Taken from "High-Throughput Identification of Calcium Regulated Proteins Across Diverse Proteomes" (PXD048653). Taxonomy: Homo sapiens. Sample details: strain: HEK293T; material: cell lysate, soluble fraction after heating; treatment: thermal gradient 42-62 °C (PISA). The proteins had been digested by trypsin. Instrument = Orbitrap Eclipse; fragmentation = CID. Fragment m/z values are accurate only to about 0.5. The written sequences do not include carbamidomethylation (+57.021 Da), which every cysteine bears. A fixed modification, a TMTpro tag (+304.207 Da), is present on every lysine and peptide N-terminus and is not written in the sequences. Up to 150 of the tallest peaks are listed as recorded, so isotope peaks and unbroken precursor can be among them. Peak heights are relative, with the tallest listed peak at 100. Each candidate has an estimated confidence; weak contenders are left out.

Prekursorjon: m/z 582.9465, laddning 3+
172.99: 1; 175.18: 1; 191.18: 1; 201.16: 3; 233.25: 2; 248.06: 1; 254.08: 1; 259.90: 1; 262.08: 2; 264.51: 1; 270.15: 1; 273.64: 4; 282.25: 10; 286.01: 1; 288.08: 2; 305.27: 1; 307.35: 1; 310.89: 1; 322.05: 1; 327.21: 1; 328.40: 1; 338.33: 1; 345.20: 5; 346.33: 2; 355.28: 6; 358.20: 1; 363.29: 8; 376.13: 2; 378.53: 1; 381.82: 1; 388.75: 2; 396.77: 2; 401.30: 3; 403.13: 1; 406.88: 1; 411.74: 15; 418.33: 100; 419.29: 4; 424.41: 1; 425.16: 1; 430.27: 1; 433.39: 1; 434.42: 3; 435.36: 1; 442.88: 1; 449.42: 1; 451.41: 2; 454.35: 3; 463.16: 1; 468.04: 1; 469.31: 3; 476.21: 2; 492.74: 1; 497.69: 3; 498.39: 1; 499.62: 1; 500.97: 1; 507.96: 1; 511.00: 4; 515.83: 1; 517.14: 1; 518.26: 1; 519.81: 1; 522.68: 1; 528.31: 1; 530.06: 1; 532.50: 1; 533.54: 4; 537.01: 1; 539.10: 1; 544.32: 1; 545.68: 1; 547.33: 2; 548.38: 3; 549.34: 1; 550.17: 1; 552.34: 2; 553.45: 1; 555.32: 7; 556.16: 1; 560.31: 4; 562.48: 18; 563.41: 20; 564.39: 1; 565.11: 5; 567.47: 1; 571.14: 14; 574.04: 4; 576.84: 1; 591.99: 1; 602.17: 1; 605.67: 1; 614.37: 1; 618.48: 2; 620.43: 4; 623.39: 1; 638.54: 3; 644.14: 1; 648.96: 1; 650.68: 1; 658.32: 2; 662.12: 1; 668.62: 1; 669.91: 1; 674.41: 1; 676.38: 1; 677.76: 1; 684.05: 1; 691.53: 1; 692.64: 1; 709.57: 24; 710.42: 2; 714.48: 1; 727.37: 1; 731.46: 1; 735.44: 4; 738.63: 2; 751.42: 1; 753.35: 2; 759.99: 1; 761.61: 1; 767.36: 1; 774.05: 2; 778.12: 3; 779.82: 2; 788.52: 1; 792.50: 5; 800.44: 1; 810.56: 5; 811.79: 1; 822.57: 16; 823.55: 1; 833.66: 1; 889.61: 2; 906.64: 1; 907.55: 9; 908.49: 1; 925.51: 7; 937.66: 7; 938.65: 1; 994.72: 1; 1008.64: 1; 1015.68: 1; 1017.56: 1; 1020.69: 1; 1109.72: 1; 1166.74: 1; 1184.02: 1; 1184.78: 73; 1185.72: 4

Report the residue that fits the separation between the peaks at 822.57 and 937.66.
A gap of 115.09 fits aspartate (D), residue mass 115.03.

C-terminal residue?
R (arginine).

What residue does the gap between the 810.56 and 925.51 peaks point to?
The gap is 114.95, which matches aspartate (D), residue mass 115.03.

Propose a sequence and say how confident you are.
EQFLDGDGW[Dioxidation]TSR
Certainty: 90%

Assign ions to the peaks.
y3 at 363.29, y7-H2O++ at 396.77, b4++ at 411.74, b1 at 434.42, b1 isotope at 435.36, y8-H2O++ at 454.35, y9-H2O++ at 511.00, b2 at 562.48, y4-H2O at 563.41, y4-H2O isotope at 564.39, y5-H2O at 620.43, y5 at 638.54, b3 at 709.57, b3 isotope at 710.42, y6-H2O at 735.44, b11-H2O++ at 778.12, y7-H2O at 792.50, y7 at 810.56, b4 at 822.57, b4 isotope at 823.55, y8-H2O at 907.55, y8-H2O isotope at 908.49, y8 at 925.51, b5 at 937.66, b5 isotope at 938.65

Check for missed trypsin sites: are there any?
Count: 0.

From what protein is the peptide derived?
Calreticulin (CALR, P27797), residues 25 to 36.